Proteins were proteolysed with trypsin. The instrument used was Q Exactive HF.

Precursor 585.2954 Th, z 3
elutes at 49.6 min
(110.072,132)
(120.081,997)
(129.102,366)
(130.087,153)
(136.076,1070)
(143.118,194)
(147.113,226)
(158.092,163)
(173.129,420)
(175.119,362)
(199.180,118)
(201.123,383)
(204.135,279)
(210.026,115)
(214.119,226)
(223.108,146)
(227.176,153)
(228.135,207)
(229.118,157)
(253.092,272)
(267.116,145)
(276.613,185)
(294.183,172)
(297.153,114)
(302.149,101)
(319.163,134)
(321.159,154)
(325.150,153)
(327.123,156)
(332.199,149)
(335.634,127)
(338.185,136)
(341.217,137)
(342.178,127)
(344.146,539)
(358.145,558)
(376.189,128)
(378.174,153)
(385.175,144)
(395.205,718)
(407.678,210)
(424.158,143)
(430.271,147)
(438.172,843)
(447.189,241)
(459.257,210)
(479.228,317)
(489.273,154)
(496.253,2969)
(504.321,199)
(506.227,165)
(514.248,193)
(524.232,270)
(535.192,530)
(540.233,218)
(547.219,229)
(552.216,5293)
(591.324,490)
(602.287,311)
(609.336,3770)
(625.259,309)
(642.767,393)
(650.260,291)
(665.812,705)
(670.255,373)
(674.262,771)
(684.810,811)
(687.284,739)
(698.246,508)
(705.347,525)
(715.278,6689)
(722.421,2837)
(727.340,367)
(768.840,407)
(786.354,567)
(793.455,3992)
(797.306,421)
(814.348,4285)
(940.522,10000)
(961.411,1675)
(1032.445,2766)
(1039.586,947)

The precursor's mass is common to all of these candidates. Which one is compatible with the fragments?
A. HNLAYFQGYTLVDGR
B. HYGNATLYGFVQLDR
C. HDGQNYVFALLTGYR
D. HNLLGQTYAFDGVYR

Which one? C, HDGQNYVFALLTGYR.

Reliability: 99%
Ion assignments: [(175.119, "y1"), (338.185, "y2"), (395.205, "y3"), (496.253, "y4"), (609.336, "y5"), (722.421, "y6"), (793.455, "y7"), (940.522, "y8"), (1039.586, "y9"), (253.092, "b2"), (438.172, "b4"), (552.216, "b5"), (276.613, "b5^2"), (715.278, "b6"), (358.145, "b6^2"), (814.348, "b7"), (407.678, "b7^2"), (961.411, "b8"), (1032.445, "b9"), (158.092, "y1-NH3"), (321.159, "y2-NH3"), (378.174, "y3-NH3"), (479.228, "y4-NH3"), (591.324, "y5-H2O"), (535.192, "b5-NH3"), (698.246, "b6-NH3"), (687.284, "a6"), (786.354, "a7"), (199.180, "LL-CO internal"), (227.176, "LL internal"), (332.199, "FAL internal"), (110.072, "immonium H"), (120.081, "immonium F"), (136.076, "immonium Y")]